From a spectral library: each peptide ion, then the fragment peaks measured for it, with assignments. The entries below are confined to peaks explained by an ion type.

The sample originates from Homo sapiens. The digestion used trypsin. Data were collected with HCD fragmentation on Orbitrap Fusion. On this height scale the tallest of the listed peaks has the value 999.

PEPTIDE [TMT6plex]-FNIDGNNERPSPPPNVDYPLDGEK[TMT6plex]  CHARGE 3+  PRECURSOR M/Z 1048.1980
- (230.170) 999 <cleaved tag>
- (326.171) 72 <int(PLD)>
- (349.244) 127 <a1>
- (376.276) 375 <y1>
- (377.233) 204 <b1>
- (408.224) 54 <int(PPNV)>
- (491.281) 225 <b2>
- (523.250) 66 <int(PPNVD)>
- (562.338) 913 <y3>
- (576.365) 119 <a3>
- (604.364) 101 <b3>
- (620.299) 98 <int(PPPNVD)>
- (645.325) 117 <b9^2>
- (677.366) 195 <y4>
- (719.391) 522 <b4>
- (776.420) 55 <b5>
- (786.904) 123 <y12^2>
- (790.454) 55 <y5>
- (834.418) 68 <b13^2>
- (835.428) 78 <y13^2>
- (887.503) 466 <y6>
- (890.453) 68 <b6>
- (939.958) 98 <b15^2>
- (1004.502) 74 <b7>
- (1038.497) 107 <b17-17^2>
- (1042.524) 113 <parent-17^3>
- (1050.567) 398 <y7>
- (1116.531) 58 <b8-17>
- (1128.534) 86 <b18^2>
- (1133.534) 98 <b8>
- (1165.587) 83 <y8>
- (1212.600) 184 <y20^2>
- (1272.621) 104 <b9-17>
- (1289.620) 60 <b9>
- (1384.156) 63 <b23^2>
- (1456.708) 90 <b11-17>
- (1457.707) 91 <b11-17 M+1>
- (1475.767) 97 <y11>
- (1572.802) 88 <y12>
- (1669.857) 59 <y13>
- (1670.853) 80 <y13 M+1>
- (2093.003) 73 <b17>
ID confidence: confident